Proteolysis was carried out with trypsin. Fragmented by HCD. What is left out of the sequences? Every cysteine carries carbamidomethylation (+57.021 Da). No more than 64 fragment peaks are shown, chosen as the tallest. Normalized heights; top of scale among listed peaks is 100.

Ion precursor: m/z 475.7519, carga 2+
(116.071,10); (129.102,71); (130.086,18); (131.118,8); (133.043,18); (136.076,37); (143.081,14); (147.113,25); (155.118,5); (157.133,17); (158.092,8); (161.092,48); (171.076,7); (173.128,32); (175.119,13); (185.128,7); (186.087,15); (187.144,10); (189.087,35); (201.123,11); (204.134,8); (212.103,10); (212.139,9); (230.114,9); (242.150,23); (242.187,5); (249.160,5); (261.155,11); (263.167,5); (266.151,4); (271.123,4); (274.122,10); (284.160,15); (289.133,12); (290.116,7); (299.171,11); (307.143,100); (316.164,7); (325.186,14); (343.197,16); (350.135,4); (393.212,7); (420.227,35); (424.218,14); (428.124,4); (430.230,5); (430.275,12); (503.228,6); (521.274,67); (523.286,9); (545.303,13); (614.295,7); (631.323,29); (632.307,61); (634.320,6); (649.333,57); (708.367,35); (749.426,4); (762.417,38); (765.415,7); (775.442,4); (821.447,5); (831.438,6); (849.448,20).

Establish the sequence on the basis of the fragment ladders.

From precursor m/z 475.7519 and charge 2+, the neutral mass comes to 949.489 Da.

Beginning at water plus a proton (19.018), read the y ions from the C-terminus:
y1 147.113: +128.095 = K
y2 307.143: +160.030 = C(+57.02)
y3 420.227: +113.084 = L/I
y4 521.274: +101.047 = T
y5 649.333: +128.059 = Q
y6 762.417: +113.084 = L/I
y7 849.448: +87.031 = S
Interval from the last y ion to the full peptide (MH+): 101.05 = T

Reading the b ions from the N-terminus, with a proton (1.007) as the start:
b2 189.087: +188.080 = maybe G + M, or S + T; order not shown
b4 430.230: +241.143 = maybe L/I + Q; order not shown

Spectrum assigned to TSIQTLCK (calc. 949.490 Da). The steps do not tell L from I, so the letters chosen there are not shown by the ladders.

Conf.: 0.99
Identified fragments: 307.143: y2; 129.102: y1-H2O; 521.274: y4; 632.307: y5-NH3; 649.333: y5; 161.092: a2; 762.417: y6; 189.087: b2; 420.227: y3; 173.128: int. SI-CO; 631.323: y5-H2O; 147.113: y1; 242.150: int. IQ; 849.448: y7; 133.043: imm. C(cam); 130.086: y1-NH3; 343.197: int. IQT; 284.160: b3-H2O; 325.186: int. IQT-H2O; 289.133: y2-H2O; 201.123: int. SI; 212.103: int. QT-H2O; 274.122: int. LC; 230.114: int. QT; 316.164: y5-H2O^2; 290.116: y2-NH3; 171.076: b2-H2O; 831.438: y7-H2O; 503.228: int. QTLC; 430.230: b4